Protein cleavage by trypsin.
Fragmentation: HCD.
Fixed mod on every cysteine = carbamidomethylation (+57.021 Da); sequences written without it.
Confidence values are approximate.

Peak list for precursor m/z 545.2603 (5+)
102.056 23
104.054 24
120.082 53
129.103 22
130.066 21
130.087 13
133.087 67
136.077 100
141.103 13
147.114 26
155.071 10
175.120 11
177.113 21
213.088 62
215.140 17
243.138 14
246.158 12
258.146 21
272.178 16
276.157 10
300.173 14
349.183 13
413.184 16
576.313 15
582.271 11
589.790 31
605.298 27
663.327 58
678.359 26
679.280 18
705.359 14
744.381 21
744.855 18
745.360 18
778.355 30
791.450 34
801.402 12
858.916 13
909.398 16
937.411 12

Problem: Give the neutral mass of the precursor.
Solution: (m/z − 1.00728) × 5 = 2721.265 Da.

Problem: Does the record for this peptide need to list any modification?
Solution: No modification to report.

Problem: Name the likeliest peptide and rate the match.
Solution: EHPWEVMPDLYFYRDPEEIEK
P(correct): 0.99

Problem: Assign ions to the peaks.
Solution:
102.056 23 a1
104.054 24 imm M
120.082 53 imm F
129.103 22 y1-H2O
130.066 21 none
130.087 13 y1-NH3
133.087 67 none
136.077 100 imm Y
141.103 13 none
147.114 26 y1
155.071 10 none
175.120 11 none
177.113 21 none
213.088 62 int PD
215.140 17 none
243.138 14 none
246.158 12 none
258.146 21 y2-H2O
272.178 16 none
276.157 10 y2
300.173 14 none
349.183 13 none
413.184 16 int PWE
576.313 15 none
582.271 11 int FYRD
589.790 31 y9++
605.298 27 y14+++
663.327 58 y10++
678.359 26 none
679.280 18 b5
705.359 14 none
744.381 21 y6
744.855 18 y11++
745.360 18 y11++ isotope
778.355 30 b6
791.450 34 none
801.402 12 y12++
858.916 13 y13++
909.398 16 b7
937.411 12 none

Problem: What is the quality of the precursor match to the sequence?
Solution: Theory gives m/z 545.2557; the error is then +8.4 ppm.